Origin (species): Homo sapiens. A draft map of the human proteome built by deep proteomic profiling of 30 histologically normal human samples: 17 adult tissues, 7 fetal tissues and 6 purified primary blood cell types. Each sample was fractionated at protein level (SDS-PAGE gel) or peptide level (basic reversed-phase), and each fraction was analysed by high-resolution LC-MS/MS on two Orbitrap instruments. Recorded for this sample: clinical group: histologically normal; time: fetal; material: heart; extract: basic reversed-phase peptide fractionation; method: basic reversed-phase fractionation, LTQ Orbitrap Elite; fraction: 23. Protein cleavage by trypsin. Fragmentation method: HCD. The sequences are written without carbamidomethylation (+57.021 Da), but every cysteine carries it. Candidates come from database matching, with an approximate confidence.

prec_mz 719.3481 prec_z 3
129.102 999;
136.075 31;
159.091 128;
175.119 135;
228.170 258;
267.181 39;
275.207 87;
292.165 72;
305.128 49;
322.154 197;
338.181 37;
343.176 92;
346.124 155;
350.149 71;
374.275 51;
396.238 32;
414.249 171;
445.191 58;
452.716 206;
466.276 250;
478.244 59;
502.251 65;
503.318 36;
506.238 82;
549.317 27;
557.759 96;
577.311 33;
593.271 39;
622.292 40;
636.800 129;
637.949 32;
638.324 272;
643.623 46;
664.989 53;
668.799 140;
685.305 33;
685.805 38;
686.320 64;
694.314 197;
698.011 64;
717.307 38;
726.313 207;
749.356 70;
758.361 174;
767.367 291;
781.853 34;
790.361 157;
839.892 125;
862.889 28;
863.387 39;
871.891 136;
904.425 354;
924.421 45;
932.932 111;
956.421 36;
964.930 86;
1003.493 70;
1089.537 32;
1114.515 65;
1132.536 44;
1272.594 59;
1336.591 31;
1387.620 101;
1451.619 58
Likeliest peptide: VKWYKDGM[+15.9949]EVHEGDKYR
Match confidence: near certain, 99%
Modified residues: oxidation on M8; Molecular formula: C96H142N26O29S; Calculated monoisotopic mass: 2155.0157 Da; Mass error: +3.1 ppm; Matched intensity: 72%; Bonds covered: 14 of 16; Protein's organism: Homo sapiens; Order taken from the database: G7-M8, G13-D14
Labelled peaks:
* 904.425 = y7
* 767.367 = y6
* 638.324 = y5
* 228.170 = b2
* 466.276 = y3
* 726.313 = y12^2
* 452.716 = y7^2
* 694.314 = y12-64^2
* 322.154 = int(WY-28)
* 758.361 = y13-64^2
* 414.249 = b3
* 790.361 = y13^2
* 668.799 = y11^2
* 871.891 = y14^2
* 175.119 = y1
* 636.800 = y11-64^2
* 159.091 = immonium W
* 839.892 = y14-64^2
* 932.932 = y15-64^2
* 1387.620 = y12-64
* 964.930 = y15^2
* 292.165 = int(YK)
* 350.149 = int(WY)
* 1003.493 = y8
* 749.356 = y6-18
* 502.251 = y8^2
* 1114.515 = y9-18
* 698.011 = precursor-64^3
* 686.320 = y16^3
* 1272.594 = y11-64
* 478.244 = int(KWY)
* 1451.619 = y12
* 643.623 = y15^3
* 1132.536 = y9
* 593.271 = int(WYKD)
* 863.387 = y14-18^2 iso1
* 717.307 = y12-18^2
* 338.181 = y2
* 956.421 = y15-17^2
* 781.853 = y13-17^2
* 577.311 = b4
* 1089.537 = b9-64
* 396.238 = b3-18
* 1336.591 = y11
* 136.075 = immonium Y
* 862.889 = y14-18^2
* 549.317 = a4